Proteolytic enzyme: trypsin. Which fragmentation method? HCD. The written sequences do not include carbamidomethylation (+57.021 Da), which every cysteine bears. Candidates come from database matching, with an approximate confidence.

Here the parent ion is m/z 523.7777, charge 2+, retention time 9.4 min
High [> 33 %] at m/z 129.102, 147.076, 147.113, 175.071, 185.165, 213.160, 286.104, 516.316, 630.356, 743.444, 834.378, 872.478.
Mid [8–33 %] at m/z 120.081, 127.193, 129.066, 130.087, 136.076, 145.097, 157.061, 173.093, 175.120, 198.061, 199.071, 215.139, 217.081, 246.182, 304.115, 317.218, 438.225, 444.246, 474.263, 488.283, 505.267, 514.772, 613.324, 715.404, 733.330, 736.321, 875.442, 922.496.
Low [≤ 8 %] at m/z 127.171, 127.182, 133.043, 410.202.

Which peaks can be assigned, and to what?
630.356 is y6 | 743.444 is y7 | 286.104 is b3-H2O | 147.113 is y1 | 872.478 is y8 | 129.102 is y1-H2O | 175.071 is b2 | 147.076 is a2 | 516.316 is y5 | 304.115 is b3 | 157.061 is b2-H2O | 130.087 is y1-NH3 | 317.218 is y3 | 246.182 is y2 | 514.772 is precursor-H2O++ | 613.324 is y6-NH3 | 217.081 is int SE | 199.071 is int SE-H2O

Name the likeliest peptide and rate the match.
SSELNAQAVK
Probability correct: 0.99

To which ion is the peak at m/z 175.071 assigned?
Ion b2 is the peak at m/z 175.071: the first 2 residues (SS), charge 1+.

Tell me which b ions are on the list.
b2 and b3.

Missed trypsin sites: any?
Missed cleavages: none.